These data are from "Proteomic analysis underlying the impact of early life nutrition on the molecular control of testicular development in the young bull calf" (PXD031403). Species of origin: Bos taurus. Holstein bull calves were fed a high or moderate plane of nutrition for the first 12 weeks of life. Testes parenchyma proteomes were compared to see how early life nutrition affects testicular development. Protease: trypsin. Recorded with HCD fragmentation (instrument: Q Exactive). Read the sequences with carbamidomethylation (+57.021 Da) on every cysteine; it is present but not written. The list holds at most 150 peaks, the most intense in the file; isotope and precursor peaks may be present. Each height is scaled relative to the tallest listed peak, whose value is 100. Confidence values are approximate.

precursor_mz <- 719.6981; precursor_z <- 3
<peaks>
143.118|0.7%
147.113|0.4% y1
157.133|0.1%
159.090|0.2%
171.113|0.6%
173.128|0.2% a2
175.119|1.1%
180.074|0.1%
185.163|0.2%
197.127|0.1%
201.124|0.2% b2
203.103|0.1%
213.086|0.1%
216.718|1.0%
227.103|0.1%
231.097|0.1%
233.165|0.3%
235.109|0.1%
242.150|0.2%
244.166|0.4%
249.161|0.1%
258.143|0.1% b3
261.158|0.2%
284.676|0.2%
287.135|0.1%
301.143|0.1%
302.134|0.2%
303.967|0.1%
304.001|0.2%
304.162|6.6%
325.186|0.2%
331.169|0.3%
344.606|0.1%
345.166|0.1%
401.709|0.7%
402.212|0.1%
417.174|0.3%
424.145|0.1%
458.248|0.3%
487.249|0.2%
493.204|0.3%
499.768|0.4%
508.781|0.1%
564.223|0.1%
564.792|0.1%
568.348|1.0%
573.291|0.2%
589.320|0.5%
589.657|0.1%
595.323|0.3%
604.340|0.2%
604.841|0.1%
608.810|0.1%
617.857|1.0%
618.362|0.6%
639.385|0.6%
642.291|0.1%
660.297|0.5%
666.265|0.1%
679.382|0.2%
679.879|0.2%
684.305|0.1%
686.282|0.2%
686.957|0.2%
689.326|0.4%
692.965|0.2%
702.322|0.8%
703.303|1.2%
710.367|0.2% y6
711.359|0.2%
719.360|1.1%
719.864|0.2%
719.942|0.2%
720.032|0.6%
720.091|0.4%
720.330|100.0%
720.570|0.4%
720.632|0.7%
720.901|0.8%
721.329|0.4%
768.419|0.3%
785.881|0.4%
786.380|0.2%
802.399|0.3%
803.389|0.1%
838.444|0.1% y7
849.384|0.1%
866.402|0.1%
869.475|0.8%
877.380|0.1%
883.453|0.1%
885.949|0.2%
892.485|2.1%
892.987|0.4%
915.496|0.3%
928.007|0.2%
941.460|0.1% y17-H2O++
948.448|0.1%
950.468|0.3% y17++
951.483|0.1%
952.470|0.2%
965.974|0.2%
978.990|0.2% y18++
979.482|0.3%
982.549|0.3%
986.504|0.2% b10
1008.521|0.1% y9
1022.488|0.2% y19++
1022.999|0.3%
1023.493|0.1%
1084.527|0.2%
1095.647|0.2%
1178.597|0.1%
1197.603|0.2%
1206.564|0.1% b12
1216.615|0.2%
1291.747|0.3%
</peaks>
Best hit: LSGSGRELGEYGLQAYTEVK
How sure: very likely, 90%
Mods: none
Elemental formula: C94H149N25O33
Calculated monoisotopic mass: 2156.0750 Da
Matched intensity: 2%
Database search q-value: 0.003
Observed mass: 2156.072 Da
Order not fixed by the main ion series: S4-E10, A15-V19